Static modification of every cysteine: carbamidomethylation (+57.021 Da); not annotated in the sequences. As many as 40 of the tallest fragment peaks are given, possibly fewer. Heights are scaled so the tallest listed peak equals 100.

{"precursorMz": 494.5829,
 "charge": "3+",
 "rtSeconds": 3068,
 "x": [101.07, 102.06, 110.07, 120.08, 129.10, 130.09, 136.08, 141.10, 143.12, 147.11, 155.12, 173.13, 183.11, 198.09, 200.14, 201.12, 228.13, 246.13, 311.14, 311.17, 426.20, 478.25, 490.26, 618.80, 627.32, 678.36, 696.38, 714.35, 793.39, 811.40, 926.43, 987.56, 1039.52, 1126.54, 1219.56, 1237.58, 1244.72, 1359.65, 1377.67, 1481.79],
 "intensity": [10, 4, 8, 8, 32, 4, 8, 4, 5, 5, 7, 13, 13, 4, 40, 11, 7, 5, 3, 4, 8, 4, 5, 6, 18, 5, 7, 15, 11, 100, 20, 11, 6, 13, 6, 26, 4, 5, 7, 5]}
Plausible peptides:
1) NLQSLDPSHRISD [99%]
Chemical formula: C61H100N20O23
Calculated monoisotopic mass: 1480.7270 Da
Mass error: -0.1 ppm
Source protein: Cholecystokinin (Cck, P09240)
Position in protein: 82-94
Neutral mass: 1480.727 Da
Order not shown by the fragments: N1-L2, R10-D13
Annotated peaks: 490.26 y4+; 627.32 y5+; 714.35 y6+; 811.40 y7+; 926.43 y8+; 1039.52 y9+; 1126.54 y10+; 228.13 b2+; 793.39 y7-H2O+; 1237.58 y11-NH3+; 618.80 y11-H2O++; 426.20 b4-NH3+; 200.14 a2+; 173.13 int. SL-CO; 183.11 int. SL-H2O; 201.12 int. SL; 478.25 int. PSHR; 678.36 int. PSHRIS; 101.07 immonium Q; 110.07 immonium H

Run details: Sampled organism(s): Mus musculus. No digest: the peptides were measured without adding a protease. Spectrometer: Q Exactive.